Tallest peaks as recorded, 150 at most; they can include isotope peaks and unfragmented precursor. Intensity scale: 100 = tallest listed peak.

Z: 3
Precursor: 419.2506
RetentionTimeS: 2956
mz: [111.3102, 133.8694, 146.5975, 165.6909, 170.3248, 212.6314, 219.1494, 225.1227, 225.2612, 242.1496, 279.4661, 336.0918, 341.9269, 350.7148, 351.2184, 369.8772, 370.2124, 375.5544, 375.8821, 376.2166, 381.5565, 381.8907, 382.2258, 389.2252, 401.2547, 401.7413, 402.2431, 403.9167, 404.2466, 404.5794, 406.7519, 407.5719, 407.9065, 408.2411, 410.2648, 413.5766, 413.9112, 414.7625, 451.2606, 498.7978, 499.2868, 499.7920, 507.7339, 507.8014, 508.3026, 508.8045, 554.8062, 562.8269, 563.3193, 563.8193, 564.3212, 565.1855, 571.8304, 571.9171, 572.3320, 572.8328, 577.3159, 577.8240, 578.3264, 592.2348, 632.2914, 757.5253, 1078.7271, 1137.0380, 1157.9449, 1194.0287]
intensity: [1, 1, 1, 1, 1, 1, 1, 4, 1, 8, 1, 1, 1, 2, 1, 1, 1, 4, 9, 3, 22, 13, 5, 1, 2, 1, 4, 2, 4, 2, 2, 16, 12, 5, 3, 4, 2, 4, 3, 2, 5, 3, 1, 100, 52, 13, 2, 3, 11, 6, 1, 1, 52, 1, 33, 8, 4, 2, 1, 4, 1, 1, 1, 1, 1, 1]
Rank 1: IQWKRRQQL
Posterior probability: 99%
Could also be: none close
Modifications: none
Chemical formula: C56H94N20O13
Cleavages seen: 6 of 8
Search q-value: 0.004
Precursor neutral mass: 1254.730 Da
Order not fixed by the main ion series: R5-Q7
What each peak is: 225.12 [b2-NH3] | 242.15 [b2] | 350.71 [y5(2+)] | 351.22 [y5(2+) 13C] | 381.56 [y8(3+)] | 381.89 [y8(3+) 13C] | 382.23 [y8(3+) 13C2] | 413.58 [prec-NH3(3+)] | 413.91 [prec-NH3(3+) 13C] | 414.76 [y6(2+)] | 498.80 [b7(2+)] | 499.29 [y7-NH3(2+)] | 499.79 [y7-NH3(2+) 13C] | 507.80 [y7(2+)] | 508.30 [y7(2+) 13C] | 508.80 [y7(2+) 13C2] | 562.83 [b8(2+)] | 563.32 [y8-NH3(2+)] | 563.82 [y8-NH3(2+) 13C] | 564.32 [y8-NH3(2+) 13C2] | 571.83 [y8(2+)] | 572.33 [y8(2+) 13C] | 572.83 [y8(2+) 13C2]

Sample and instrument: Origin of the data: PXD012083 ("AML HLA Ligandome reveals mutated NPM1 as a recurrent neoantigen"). Taxonomy: Homo sapiens. Recorded for this sample: material: peripheral blood mononuclear cells; clinical group: acute myeloid leukemia; extract: HLA-bound peptides (immunoprecipitation). Prep note: protease digestion skipped. MS2 fragmentation method: CID.